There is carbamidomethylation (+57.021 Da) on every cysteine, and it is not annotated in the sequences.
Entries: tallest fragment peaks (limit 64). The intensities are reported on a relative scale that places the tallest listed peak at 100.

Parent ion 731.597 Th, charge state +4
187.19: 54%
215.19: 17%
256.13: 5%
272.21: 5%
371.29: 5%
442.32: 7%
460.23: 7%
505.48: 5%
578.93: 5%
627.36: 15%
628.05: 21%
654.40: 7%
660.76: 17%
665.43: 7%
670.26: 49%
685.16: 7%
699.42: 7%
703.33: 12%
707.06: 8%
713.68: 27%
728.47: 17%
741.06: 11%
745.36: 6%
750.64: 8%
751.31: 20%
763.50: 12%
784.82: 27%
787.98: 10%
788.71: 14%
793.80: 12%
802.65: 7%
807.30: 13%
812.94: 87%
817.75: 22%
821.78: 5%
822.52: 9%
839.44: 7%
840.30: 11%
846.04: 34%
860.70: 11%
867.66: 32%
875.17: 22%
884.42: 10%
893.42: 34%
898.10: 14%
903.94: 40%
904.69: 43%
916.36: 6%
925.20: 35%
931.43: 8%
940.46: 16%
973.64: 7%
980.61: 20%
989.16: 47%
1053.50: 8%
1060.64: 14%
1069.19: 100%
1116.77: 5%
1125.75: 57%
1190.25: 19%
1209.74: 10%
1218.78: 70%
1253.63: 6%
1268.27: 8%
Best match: TLSSVGEICQDYDSDKRFPAFGFGAR
Confidence in the match: 99%
Cleavages seen: 15 of 25
Source protein: Copine-6 (CPNE6, A0A6J0UYH6)
Protein positions: 336-361
Protein's organism: Pogona vitticeps
Interpreted peaks:
ion	m/z
a_2	187.19
b_2	215.19
b_4-18	371.29
a_5	460.23
y_15^3	578.93
y_11^2	627.36
y_6	654.40
y_12^2	685.16
y_13^2	728.47
y_20^3	793.80
y_21^3	812.94
y_8	822.52
y_22^3	846.04
y_15^2	867.66
y_23^3	875.17
b_24^3	893.42
y_24^3	903.94
y_16^2	925.20
y_17^2	989.16
y_18^2	1069.19
y_19-18^2	1116.77
y_10 or y_19^2	1125.75
y_20^2	1190.25
y_21^2	1218.78
y_11	1253.63
y_22^2	1268.27

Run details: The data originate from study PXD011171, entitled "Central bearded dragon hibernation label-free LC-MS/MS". Biological source: Pogona vitticeps. Protein digestion was performed with trypsin. Tandem mass spectra were obtained on Orbitrap Fusion Lumos. Fragment tolerance: 0.5 m/z.